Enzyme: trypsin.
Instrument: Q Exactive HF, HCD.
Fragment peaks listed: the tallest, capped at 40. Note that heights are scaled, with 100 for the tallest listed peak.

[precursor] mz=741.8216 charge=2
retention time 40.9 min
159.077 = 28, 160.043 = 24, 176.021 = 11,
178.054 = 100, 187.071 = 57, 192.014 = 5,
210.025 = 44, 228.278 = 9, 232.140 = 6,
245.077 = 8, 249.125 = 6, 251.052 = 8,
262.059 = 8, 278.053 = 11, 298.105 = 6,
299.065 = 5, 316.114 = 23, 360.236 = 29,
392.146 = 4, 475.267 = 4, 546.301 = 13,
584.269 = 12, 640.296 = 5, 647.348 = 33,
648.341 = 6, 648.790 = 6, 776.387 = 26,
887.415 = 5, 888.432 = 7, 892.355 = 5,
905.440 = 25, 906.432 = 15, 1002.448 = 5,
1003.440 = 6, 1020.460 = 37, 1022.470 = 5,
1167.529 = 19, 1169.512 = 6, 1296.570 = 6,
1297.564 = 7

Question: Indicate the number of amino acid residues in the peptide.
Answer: Its length is 13 residues.

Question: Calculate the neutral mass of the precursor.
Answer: Neutral mass: 1481.629 Da; formula: (m/z − 1.00728) × 2.

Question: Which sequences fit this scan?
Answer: GEEFDEETADGRK
Confidence: confident

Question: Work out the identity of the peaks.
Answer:
159.077	a2
187.071	b2
245.077	int DE
298.105	b3-H2O
316.114	b3
360.236	y3
392.146	int EFD
475.267	y4
546.301	y5
584.269	y10++
647.348	y6
648.790	y11++
776.387	y7
887.415	y8-H2O
905.440	y8
1002.448	y9-H2O
1003.440	y9-NH3
1020.460	y9
1167.529	y10
1296.570	y11
1297.564	y11 iso1

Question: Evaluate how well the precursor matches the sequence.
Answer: Since the calculated m/z is 741.8208, the error works out to +1.1 ppm.